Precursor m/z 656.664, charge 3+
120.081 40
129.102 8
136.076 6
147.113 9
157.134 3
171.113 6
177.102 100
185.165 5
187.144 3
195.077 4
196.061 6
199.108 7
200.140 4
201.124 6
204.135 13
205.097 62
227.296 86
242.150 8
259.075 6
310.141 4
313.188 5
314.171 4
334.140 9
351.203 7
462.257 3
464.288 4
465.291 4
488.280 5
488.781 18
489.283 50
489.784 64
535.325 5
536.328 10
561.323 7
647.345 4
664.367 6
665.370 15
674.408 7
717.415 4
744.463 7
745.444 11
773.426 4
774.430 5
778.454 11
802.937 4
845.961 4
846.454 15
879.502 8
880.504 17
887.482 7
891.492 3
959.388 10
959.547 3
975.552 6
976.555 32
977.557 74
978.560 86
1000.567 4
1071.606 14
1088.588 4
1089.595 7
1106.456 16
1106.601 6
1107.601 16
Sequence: EM[+15.9949]SGDVRDAFVAIVQ[+0.9840]SVK, 85%; none of these, 15%
Modifications: oxidation on M2 and deamidation on Q15
Molecular formula: C84H138N22O30S
Bond coverage: 8 of 17
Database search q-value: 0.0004
Protein: Annexin A6 (ANXA6, P08133)
Fragment matches:
120.081 40 imm. F
129.102 8 y1-H2O
136.076 6 ?
147.113 9 y1
157.134 3 ?
171.113 6 ?
177.102 100 ?
185.165 5 ?
187.144 3 ?
195.077 4 ?
196.061 6 ?
199.108 7 ?
200.140 4 ?
201.124 6 ?
204.135 13 ?
205.097 62 ?
227.296 86 ?
242.150 8 ?
259.075 6 b2-H2O
310.141 4 ?
313.188 5 ?
314.171 4 ?
334.140 9 ?
351.203 7 ?
462.257 3 y4
464.288 4 ?
465.291 4 ?
488.280 5 ?
488.781 18 ?
489.283 50 ?
489.784 64 ?
535.325 5 ?
536.328 10 ?
561.323 7 y5
647.345 4 ?
664.367 6 ?
665.370 15 ?
674.408 7 y6
717.415 4 ?
744.463 7 ?
745.444 11 y7
773.426 4 ?
774.430 5 y14²⁺
778.454 11 ?
802.937 4 y15²⁺
845.961 4 ?
846.454 15 y16²⁺
879.502 8 ?
880.504 17 ?
887.482 7 ?
891.492 3 ?
959.388 10 b9-H2O
959.547 3 ?
975.552 6 ?
976.555 32 ?
977.557 74 ?
978.560 86 ?
1000.567 4 ?
1071.606 14 ?
1088.588 4 ?
1089.595 7 ?
1106.456 16 b10-H2O
1106.601 6 ?
1107.601 16 ?

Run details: The sample was sourced from Homo sapiens. The protease here was trypsin. MS instrument: Orbitrap Exploris 480 | fragmentation: HCD.